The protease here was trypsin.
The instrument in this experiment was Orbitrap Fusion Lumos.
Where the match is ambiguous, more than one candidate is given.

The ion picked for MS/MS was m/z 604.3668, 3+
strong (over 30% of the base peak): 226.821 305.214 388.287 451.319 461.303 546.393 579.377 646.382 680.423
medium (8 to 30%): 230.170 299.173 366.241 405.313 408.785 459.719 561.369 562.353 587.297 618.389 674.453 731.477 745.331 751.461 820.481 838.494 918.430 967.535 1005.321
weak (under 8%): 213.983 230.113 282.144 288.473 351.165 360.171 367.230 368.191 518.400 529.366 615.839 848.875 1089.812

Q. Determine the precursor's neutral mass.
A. First m/z − 1.00728, then × 3: 1810.079 Da.

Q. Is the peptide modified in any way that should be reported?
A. Yep: a TMTpro tag on K2 and a TMTpro tag on K11.

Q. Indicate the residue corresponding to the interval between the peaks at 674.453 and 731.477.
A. The step is 57.024; glycine (G) has residue mass 57.021 and matches it.

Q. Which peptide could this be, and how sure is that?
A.
* LK(tmtpro)QGIESATQK(tmtpro) (confidence 0.99)

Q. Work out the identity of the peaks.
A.
230.113 → int TQ
299.173 → int QGI
305.214 → intact tag
366.241 → b4++
367.230 → y4-H2O++
451.319 → y1
518.400 → a2
529.366 → b2-NH3
546.393 → b2
561.369 → y2-H2O
562.353 → y2-NH3
579.377 → y2
618.389 → int K(tmtpro)QG
674.453 → b3
680.423 → y3
731.477 → b4
751.461 → y4
820.481 → y5-H2O
838.494 → y5
967.535 → y6